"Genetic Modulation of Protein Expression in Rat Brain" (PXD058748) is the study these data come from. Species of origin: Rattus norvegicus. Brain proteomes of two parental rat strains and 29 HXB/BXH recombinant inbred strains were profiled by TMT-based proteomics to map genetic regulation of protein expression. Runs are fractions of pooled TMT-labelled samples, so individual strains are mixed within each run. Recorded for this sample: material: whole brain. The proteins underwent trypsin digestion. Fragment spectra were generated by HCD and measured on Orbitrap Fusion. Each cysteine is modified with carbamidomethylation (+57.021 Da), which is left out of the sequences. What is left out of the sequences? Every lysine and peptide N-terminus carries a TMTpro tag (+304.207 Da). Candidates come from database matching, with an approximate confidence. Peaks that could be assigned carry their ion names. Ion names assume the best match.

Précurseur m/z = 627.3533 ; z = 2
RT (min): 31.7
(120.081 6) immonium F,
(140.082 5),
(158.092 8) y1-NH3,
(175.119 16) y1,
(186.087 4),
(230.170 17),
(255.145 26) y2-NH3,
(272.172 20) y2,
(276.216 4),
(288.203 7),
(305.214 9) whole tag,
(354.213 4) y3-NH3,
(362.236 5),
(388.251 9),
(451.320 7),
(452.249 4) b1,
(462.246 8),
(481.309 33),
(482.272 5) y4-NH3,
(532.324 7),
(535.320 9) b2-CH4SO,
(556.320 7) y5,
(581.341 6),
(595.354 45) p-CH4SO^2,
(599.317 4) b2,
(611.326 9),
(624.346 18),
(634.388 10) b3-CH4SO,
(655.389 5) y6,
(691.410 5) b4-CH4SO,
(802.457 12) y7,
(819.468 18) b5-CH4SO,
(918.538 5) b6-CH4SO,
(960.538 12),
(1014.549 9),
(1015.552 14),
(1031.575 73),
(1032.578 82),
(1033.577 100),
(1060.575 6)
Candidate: M(+15.99)FVGQVPR (confidence 0.99)
Monoisotopic mass: 1252.6923 Da
Precursor mass error: -0.2 ppm
Share of listed intensity explained: 33%
Bonds covered: 5 of 7
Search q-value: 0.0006
Residues the ladder does not order: G4-V6